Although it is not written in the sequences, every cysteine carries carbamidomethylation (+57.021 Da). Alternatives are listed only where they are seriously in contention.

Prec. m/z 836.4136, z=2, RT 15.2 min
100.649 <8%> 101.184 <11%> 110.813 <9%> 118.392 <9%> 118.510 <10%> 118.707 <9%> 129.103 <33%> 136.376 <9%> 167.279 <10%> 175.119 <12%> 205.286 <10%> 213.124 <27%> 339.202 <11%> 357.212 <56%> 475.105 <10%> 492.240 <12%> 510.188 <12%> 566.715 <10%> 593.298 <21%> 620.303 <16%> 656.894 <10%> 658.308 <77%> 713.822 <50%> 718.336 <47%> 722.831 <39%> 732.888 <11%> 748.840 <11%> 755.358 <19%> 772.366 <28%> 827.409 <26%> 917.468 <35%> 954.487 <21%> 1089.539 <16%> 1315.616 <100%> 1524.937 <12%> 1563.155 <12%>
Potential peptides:
* KVEPEGDAKPEETSR - 0.99
Mods: none | Formula: C69H114N20O28 | Monoisotopic mass: 1670.8111 Da | Error: +0.9 ppm | Intensity explained: 65% | From protein: C3H1-type domain-containing protein (AXG93_3661s1340, A0A176VJI4) | Organism: Marchantia polymorpha | Neutral mass: 1670.813 Da | Stretches of unproven order: P4-D7, A8-K9, P10-E11, E12-S14
Labelled peaks: 175.119 -> y1 | 339.202 -> b3-H2O | 357.212 -> b3 | 492.240 -> y4 | 658.308 -> y12²⁺ | 713.822 -> y13-H2O²⁺ | 718.336 -> y6 | 722.831 -> y13²⁺ | 755.358 -> b7 | 772.366 -> y14²⁺ | 827.409 -> parent-H2O²⁺ | 917.468 -> y8 | 954.487 -> b9 | 1315.616 -> y12

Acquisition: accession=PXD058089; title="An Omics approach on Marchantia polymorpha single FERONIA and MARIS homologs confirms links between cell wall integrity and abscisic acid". Sample species: Marchantia polymorpha. The sample: run type: fraction series; material: thallus with rhizoids; pooled conditions: Tak-1, Tak-2, Mpfer-1, Mpmri-1; extract: strong cation exchange fractionation; fraction: SCX fraction 7. The digesting enzyme was trypsin. Instrument and fragmentation method: Q Exactive Plus, HCD.